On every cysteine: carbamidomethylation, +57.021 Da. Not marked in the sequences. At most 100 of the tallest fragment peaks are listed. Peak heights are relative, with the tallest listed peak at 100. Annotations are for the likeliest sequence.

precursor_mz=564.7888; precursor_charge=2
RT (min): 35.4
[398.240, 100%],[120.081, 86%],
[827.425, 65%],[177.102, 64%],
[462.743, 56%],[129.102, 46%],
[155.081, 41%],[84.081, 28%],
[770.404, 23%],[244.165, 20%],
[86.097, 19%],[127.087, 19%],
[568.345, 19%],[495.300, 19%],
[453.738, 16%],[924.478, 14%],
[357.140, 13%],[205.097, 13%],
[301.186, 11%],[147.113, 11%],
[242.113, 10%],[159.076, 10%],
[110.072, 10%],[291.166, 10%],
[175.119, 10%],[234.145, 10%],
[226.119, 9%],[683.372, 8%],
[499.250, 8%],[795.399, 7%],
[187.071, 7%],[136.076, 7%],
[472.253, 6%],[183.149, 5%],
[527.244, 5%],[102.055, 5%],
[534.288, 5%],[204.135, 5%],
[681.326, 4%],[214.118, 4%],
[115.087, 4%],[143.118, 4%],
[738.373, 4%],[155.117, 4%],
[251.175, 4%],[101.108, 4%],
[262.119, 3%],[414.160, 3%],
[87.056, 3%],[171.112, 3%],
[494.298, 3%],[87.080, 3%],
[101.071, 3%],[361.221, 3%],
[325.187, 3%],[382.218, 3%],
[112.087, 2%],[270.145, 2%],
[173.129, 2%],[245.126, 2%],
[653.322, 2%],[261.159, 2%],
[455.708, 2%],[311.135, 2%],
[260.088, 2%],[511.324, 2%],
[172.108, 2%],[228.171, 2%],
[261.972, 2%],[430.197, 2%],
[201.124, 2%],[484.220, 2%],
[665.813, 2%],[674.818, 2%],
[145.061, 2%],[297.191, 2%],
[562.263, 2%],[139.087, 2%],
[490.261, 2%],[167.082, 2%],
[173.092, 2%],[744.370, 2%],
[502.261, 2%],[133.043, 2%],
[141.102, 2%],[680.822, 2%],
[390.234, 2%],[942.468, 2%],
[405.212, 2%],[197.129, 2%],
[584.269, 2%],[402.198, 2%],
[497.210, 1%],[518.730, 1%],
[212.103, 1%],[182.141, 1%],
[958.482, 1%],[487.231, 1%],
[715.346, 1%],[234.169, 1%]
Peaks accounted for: 147.11: y1 +K; 244.17: y2 +P; 301.19: y3 +G; 398.24: y4 +P; 511.32: y5 +L; 568.35: y6 +G; 683.37: y7 +D; 770.40: y8 +S; 827.43: y9 +G; 924.48: y10 +P; 462.74: y10++; 205.10: b2 +GF; 129.10: y1-H2O; 494.30: y5-NH3; 405.21: y9-H2O++; 453.74: y10-H2O++; 177.10: a2; 127.09: internal PG-CO; 143.12: internal GL-CO; 145.06: internal GS; 155.08: internal PG; 171.11: internal GL; 242.11: internal PGS; 260.09: internal GSD; 325.19: internal GLPG; 357.14: internal PGSD; 414.16: internal PGSDG; 527.24: internal PGSDGL; 84.08: imm. K-NH3; 86.10: imm. L/I; 101.11: imm. K; 120.08: imm. F
Top candidate: GFPGSDGLPGPK
Conf.: 0.99
Mods: none; Calculated mass: 1127.5611 Da; Precursor error: +1.7 ppm; Cleavages seen: 10 of 11

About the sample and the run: Organism(s): Canis lupus familiaris. Sample details: strain: adipose-derived mesenchymal stem cells; material: secretome (conditioned culture medium); health: healthy donor; medium: serum-free DMEM low glucose, 48 h; extract: TCA/deoxycholate protein precipitation, trypsin digest. Proteins were digested with trypsin. Acquisition was done on Q Exactive Plus.